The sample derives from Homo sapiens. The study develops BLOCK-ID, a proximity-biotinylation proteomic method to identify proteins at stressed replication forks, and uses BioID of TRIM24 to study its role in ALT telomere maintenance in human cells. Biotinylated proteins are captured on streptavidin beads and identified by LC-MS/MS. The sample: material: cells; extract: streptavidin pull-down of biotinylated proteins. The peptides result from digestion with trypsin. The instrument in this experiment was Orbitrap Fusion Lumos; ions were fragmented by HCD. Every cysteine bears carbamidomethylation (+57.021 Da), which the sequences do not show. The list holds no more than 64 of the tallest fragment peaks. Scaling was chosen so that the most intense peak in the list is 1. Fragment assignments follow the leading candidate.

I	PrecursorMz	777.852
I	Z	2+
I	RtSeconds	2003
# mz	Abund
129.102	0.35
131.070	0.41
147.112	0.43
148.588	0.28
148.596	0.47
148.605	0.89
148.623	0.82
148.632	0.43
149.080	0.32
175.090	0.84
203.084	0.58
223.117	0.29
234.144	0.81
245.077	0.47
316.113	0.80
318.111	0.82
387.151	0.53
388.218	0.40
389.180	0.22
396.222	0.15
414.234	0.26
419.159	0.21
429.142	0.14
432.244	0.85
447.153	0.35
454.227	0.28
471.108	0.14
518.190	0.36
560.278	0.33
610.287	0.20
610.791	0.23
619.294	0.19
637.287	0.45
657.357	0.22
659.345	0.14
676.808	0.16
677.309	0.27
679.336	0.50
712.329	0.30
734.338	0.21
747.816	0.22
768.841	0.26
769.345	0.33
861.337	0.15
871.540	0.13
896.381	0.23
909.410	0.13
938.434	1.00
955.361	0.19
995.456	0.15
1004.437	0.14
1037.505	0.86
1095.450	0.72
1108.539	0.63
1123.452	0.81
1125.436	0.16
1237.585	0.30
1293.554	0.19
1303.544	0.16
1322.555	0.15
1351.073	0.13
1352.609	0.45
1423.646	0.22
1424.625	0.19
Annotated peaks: nothing assigned
Best candidate: no confident match